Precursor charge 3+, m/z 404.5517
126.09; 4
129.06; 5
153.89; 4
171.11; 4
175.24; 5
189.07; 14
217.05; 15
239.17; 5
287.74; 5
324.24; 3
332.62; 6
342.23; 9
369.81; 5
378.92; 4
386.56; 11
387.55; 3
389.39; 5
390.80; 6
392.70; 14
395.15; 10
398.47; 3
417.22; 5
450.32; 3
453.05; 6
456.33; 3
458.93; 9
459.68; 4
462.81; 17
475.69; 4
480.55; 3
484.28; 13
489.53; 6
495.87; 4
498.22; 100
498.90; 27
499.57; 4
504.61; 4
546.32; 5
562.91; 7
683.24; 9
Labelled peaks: y1+ 175.24; y3+ 417.22; y4+ 546.32; y5+ 683.24; y5++ 342.23; y7++ 462.81; y8++ 498.22; y9++ 562.91; b2+ 217.05; a2+ 189.07
Rank 1: SEALKHEIER
ID confidence: 99%
Other contenders: none
Formula: C51H86N16O18
Precursor mass error: +2.2 ppm
Share of listed intensity explained: 50%
Bonds covered: 7 of 9
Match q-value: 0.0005
Protein: NAD(P)-dependent dehydrogenase (Short-subunit alcohol dehydrogenase family) (C8U37_10678, A0A2T5IMF7)
Location: 77-86
Observed mass: 1210.633 Da
Order not fixed by the main ion series: L4-K5, I8-E9

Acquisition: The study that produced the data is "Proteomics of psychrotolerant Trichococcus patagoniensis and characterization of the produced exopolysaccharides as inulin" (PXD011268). The sample was prepared from Trichococcus patagoniensis. Cleaved with trypsin. Instrument: LTQ Orbitrap, CID. Fragments were measured at unit resolution, so match them within 0.5 m/z.